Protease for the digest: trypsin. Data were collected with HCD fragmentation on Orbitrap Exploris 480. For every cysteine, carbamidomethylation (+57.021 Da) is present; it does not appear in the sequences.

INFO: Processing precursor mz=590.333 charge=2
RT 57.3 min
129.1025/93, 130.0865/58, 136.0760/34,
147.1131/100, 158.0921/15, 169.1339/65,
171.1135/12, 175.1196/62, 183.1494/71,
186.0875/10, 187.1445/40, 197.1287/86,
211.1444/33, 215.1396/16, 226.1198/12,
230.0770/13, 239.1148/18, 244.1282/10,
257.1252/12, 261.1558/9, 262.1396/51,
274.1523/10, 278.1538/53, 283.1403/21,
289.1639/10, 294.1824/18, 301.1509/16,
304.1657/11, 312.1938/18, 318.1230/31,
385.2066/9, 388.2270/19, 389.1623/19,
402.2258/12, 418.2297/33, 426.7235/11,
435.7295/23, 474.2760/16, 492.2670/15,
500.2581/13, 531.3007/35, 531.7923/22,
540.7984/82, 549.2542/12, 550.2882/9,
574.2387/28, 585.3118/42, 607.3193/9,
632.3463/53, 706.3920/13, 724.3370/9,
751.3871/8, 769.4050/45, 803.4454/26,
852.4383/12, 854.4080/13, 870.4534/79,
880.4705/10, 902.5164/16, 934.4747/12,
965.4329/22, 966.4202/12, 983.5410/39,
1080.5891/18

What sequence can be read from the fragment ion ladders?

The uncharged mass of the precursor at m/z 590.333 (2+) is 1178.651 Da.

With water plus a proton (19.018) as the starting point, the y ladder from the C-terminus reads:
y1 147.1131: +128.0953 = K
y2 278.1538: +131.0407 = M
y4 474.2760: +196.1222 = a gap (could be P + V, in either order)
y5 531.3007: +57.0247 = G
y6 632.3463: +101.0456 = T
y7 769.4050: +137.0587 = H
y8 870.4534: +101.0484 = T
y9 983.5410: +113.0876 = L/I
y10 1080.5891: +97.0481 = P
Subtracting the last y ion from MH+: 99.07 = V

b-ion ladder, read starting at the N-terminus, from a single proton (1.007):
b2 197.1287: +196.1214 = a gap (could be P + V, in either order)
b? 706.3920: +509.2633 = residues not identified by this step
b? 803.4454: +97.0534 = P
b? 902.5164: +99.0710 = V
Spacing between the final b ion and MH+ minus water: 259.13 = a gap (could be K + M, in either order)

The matching sequence is VPITHTGPVMK, which has a calculated mass of 1178.648 Da. The ladders do not distinguish L from I.

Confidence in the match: 99%
Peak annotations:
m/z 147.1131: y1
m/z 278.1538: y2
m/z 474.2760: y4
m/z 531.3007: y5
m/z 632.3463: y6
m/z 769.4050: y7
m/z 385.2066: y7(2+)
m/z 870.4534: y8
m/z 435.7295: y8(2+)
m/z 983.5410: y9
m/z 492.2670: y9(2+)
m/z 1080.5891: y10
m/z 540.7984: y10(2+)
m/z 197.1287: b2
m/z 706.3920: b7
m/z 803.4454: b8
m/z 402.2258: b8(2+)
m/z 902.5164: b9
m/z 129.1025: y1-H2O
m/z 130.0865: y1-NH3
m/z 751.3871: y7-H2O
m/z 852.4383: y8-H2O
m/z 426.7235: y8-H2O(2+)
m/z 531.7923: y10-H2O(2+)
m/z 169.1339: a2
m/z 183.1494: internal-PI-CO
m/z 187.1445: internal-IT-CO
m/z 211.1444: internal-PI
m/z 215.1396: internal-IT
m/z 239.1148: internal-TH
m/z 294.1824: internal-PIT-H2O
m/z 312.1938: internal-PIT
m/z 607.3193: internal-PITHTG